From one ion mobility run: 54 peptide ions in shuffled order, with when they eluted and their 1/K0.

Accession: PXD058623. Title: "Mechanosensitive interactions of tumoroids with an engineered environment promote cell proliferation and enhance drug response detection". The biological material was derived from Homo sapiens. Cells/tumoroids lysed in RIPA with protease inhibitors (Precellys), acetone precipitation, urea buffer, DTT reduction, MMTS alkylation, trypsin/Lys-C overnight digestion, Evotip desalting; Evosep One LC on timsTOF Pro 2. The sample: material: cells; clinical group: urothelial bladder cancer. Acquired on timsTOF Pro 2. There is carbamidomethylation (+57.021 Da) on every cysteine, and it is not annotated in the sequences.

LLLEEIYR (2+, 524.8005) RT 33.3 min; 1/K0 = 0.863
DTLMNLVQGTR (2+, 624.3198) RT 33.0 min; 1/K0 = 0.894
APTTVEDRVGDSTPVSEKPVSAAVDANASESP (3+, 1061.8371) RT 22.2 min; 1/K0 = 1.072
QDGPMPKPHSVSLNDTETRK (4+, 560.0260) RT 11.7 min; 1/K0 = 0.838
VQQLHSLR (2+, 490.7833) RT 9.2 min; 1/K0 = 0.838
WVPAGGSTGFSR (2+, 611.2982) RT 20.5 min; 1/K0 = 0.868
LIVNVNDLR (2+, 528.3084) RT 29.3 min; 1/K0 = 0.841
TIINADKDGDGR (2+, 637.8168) RT 8.6 min; 1/K0 = 0.913
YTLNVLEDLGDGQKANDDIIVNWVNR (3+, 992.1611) RT 41.4 min; 1/K0 = 1.017
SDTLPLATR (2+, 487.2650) RT 19.2 min; 1/K0 = 0.776
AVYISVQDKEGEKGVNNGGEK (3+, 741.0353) RT 12.2 min; 1/K0 = 0.949
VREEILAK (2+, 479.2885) RT 10.4 min; 1/K0 = 0.826
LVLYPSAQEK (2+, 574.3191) RT 21.3 min; 1/K0 = 0.862
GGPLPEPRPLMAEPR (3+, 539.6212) RT 23.8 min; 1/K0 = 0.806
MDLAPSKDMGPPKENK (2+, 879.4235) RT 13.9 min; 1/K0 = 1.061
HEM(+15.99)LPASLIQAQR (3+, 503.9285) RT 22.0 min; 1/K0 = 0.804
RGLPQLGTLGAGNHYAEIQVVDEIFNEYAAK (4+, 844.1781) RT 42.0 min; 1/K0 = 0.875
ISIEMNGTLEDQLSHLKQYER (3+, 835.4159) RT 34.2 min; 1/K0 = 0.987
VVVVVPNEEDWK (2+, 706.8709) RT 30.1 min; 1/K0 = 0.960
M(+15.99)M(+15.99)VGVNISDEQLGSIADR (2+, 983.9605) RT 29.8 min; 1/K0 = 1.106
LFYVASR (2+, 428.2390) RT 21.6 min; 1/K0 = 0.762
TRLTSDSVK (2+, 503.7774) RT 6.7 min; 1/K0 = 0.821
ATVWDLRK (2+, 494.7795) RT 18.8 min; 1/K0 = 0.809
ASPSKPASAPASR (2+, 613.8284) RT 5.5 min; 1/K0 = 0.878
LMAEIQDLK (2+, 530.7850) RT 25.9 min; 1/K0 = 0.821
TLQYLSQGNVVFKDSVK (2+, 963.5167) RT 29.1 min; 1/K0 = 1.164
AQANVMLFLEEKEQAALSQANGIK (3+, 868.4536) RT 38.9 min; 1/K0 = 1.069
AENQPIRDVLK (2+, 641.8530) RT 16.8 min; 1/K0 = 0.917
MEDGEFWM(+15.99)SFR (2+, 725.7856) RT 34.5 min; 1/K0 = 0.953
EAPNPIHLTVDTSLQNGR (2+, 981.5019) RT 27.1 min; 1/K0 = 1.114
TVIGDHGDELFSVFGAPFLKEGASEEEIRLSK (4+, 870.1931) RT 39.7 min; 1/K0 = 1.063
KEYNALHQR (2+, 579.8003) RT 6.1 min; 1/K0 = 0.877
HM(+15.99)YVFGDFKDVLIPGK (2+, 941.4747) RT 33.7 min; 1/K0 = 1.145
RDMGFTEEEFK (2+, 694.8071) RT 20.3 min; 1/K0 = 0.934
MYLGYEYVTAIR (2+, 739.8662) RT 34.7 min; 1/K0 = 0.982
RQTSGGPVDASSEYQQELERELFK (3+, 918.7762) RT 32.6 min; 1/K0 = 1.008
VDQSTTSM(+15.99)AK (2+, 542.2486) RT 4.9 min; 1/K0 = 0.821
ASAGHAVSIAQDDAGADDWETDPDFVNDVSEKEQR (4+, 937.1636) RT 29.3 min; 1/K0 = 0.959
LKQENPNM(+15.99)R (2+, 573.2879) RT 5.0 min; 1/K0 = 0.846
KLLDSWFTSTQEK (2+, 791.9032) RT 30.7 min; 1/K0 = 1.030
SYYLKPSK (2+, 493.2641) RT 10.2 min; 1/K0 = 0.805
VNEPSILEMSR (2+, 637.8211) RT 28.0 min; 1/K0 = 0.912
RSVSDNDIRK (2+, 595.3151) RT 5.6 min; 1/K0 = 0.869
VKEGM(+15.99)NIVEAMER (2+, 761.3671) RT 19.7 min; 1/K0 = 0.988
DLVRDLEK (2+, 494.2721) RT 19.3 min; 1/K0 = 0.805
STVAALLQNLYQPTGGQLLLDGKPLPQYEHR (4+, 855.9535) RT 40.2 min; 1/K0 = 1.014
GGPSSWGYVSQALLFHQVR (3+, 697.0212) RT 37.3 min; 1/K0 = 0.890
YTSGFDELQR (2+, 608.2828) RT 20.2 min; 1/K0 = 0.872
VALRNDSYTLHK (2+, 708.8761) RT 11.6 min; 1/K0 = 0.957
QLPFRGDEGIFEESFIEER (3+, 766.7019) RT 36.1 min; 1/K0 = 0.869
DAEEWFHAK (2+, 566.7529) RT 21.7 min; 1/K0 = 0.856
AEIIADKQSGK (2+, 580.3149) RT 7.4 min; 1/K0 = 0.861
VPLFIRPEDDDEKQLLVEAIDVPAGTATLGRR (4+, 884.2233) RT 37.6 min; 1/K0 = 1.065
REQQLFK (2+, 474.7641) RT 10.2 min; 1/K0 = 0.794